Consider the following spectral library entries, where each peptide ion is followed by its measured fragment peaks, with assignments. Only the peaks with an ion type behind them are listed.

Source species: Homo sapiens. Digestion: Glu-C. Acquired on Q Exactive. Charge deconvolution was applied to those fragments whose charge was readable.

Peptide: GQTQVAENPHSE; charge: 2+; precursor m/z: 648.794
mz 101.071 ab 35 id imm Q,
mz 102.055 ab 26 id imm E,
mz 110.072 ab 34 id imm H,
mz 130.050 ab 14 id y1-H2O,
mz 148.060 ab 25 id y1,
mz 169.061 ab 47 id b2-NH3,
mz 186.087 ab 95 id b2,
mz 269.124 ab 32 id b3-H2O,
mz 270.109 ab 9 id b3-NH3,
mz 287.135 ab 30 id b3,
mz 329.181 ab 13 id internal-TQV,
mz 354.141 ab 11 id y3-H2O,
mz 372.152 ab 45 id y3,
mz 397.184 ab 10 id b4-H2O,
mz 451.194 ab 23 id y4-H2O,
mz 469.205 ab 100 id y4,
mz 496.725 ab 10 id y9-H2O^2,
mz 583.247 ab 15 id y5,
mz 694.280 ab 11 id y6-H2O,
mz 712.291 ab 24 id y6,
mz 765.318 ab 10 id y7-H2O,
mz 783.327 ab 87 id y7,
mz 864.383 ab 11 id y8-H2O,
mz 882.395 ab 58 id y8,
mz 993.428 ab 9 id y9-NH3,
mz 1111.501 ab 14 id y10
Est. probability: 99%